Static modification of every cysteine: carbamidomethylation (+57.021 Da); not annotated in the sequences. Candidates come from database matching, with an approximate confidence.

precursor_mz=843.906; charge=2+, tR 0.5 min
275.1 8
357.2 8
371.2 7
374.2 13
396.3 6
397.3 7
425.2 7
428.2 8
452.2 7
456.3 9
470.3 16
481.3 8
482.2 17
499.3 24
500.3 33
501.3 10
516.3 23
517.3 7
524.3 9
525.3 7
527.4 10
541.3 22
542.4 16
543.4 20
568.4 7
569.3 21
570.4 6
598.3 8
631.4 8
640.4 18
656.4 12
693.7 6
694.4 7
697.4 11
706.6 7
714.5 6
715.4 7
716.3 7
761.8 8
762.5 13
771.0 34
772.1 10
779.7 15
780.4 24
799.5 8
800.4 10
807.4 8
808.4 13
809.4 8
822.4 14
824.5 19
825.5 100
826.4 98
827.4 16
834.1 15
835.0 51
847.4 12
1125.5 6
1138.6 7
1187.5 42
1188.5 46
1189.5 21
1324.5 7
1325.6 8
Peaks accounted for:
275.1 y2+
374.2 a5+
481.3 y4-H2O+
482.2 y4-NH3+
499.3 y4+
771.0 b15++
800.4 y15++
822.4 y7-H2O+
835.0 precursor-H2O++
847.4 b9+
1138.6 y10+
1188.5 b12+
1189.5 b12+ 13C
1325.6 b13+
Peptide call: SGGVTFAARPQ[Deamidated]DHSQK, probability 75%; or SGGVTFAARPQDHSQ[Deamidated]K, probability 15%
The site of the modification is ambiguous.
Measured neutral mass: 1685.797 Da

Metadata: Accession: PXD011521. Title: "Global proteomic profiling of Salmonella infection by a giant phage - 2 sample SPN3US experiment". Proteolysis was carried out with trypsin. MS/MS acquired on LTQ Orbitrap Velos. Fragment masses are of low resolution, good to about 0.5 m/z.